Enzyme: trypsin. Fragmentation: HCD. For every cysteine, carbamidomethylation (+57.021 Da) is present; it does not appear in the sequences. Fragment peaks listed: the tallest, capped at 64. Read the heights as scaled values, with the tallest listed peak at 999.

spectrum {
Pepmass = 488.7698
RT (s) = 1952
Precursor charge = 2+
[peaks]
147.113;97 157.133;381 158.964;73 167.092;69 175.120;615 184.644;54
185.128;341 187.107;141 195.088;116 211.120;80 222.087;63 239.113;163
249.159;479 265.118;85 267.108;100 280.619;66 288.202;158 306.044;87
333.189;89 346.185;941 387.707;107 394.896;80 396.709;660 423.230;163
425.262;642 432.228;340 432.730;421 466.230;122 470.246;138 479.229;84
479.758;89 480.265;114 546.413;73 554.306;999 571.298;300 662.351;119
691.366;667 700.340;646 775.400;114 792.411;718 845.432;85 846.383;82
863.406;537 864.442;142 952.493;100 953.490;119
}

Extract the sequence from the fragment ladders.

The precursor's neutral mass is 975.525 Da, given m/z 488.7698 and charge 2+.

Here is the y series, read from the C-terminus and starting from water plus a proton (19.018):
y1 175.120: +156.102 = R
y2 288.202: +113.082 = L/I
y3 425.262: +137.060 = H
y4 554.306: +129.044 = E
y5 691.366: +137.060 = H
y6 792.411: +101.045 = T
Remainder from the last y ion to MH+: 184.12 = possibly A + L/I

The b-ion series, read from the N-terminus, with a start of 1.007 (one proton):
b2 185.128: +184.121 = possibly A + L/I
b4 423.230: +238.102 = possibly H + T

Together the steps give (184.121 Da)THEHLR, with each open stretch written as its mass. Leu and Ile weigh the same, so both are written L.

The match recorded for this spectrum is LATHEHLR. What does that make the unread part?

184.121 = LA (calculated 184.121)
Its calculated mass is 975.525 Da, and the precursor gives 975.525.

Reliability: 99%
Peak annotations:
175.120  y1
288.202  y2
425.262  y3
554.306  y4
691.366  y5
346.185  y5^2
792.411  y6
396.709  y6^2
432.228  y7^2
185.128  b2
423.230  b4
387.707  y6-18^2
845.432  y7-18
157.133  a2
479.758  precursor-18^2
211.120  TH-28 internal
239.113  TH internal
267.108  HE internal